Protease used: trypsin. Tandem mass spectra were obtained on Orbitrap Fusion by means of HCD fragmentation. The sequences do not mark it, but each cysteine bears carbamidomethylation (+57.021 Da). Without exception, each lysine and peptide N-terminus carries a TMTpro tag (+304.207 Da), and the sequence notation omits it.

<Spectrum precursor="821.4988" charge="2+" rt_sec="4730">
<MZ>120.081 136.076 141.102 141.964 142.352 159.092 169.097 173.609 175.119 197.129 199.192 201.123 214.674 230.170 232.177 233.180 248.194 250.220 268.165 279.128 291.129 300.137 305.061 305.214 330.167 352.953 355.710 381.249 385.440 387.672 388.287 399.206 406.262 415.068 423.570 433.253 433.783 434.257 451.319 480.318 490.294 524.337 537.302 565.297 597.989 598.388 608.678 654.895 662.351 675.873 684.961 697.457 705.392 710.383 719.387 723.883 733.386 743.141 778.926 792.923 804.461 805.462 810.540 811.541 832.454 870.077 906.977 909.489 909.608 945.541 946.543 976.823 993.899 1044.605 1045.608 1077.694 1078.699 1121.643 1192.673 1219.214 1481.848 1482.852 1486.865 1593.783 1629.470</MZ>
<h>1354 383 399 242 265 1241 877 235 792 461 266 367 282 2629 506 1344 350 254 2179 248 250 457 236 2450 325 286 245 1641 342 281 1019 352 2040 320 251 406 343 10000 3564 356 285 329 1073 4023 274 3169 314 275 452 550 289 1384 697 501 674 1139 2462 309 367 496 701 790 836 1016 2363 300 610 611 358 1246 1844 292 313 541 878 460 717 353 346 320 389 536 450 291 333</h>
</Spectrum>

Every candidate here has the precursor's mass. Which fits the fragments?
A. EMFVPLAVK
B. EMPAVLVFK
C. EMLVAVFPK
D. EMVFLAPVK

B, i.e. EMPAVLVFK. Matching the b and y ions to the spectrum gives 4 for A, 13 for B, 4 for C and 4 for D.

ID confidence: high
Assignments: {"451.319": "y1", "598.388": "y2", "697.457": "y3", "810.540": "y4", "909.608": "y5", "1077.694": "y7", "434.257": "b1", "565.297": "b2", "662.351": "b3", "733.386": "b4", "832.454": "b5", "945.541": "b6", "1044.605": "b7", "406.262": "a1", "537.302": "a2", "705.392": "a4", "804.461": "a5", "141.102": "int. PA-CO", "169.097": "int. PA", "268.165": "int. PAV", "300.137": "int. MPA", "381.249": "int. PAVL", "399.206": "int. MPAV", "480.318": "int. PAVLV", "120.081": "Imm-F", "305.214": "intact tag"}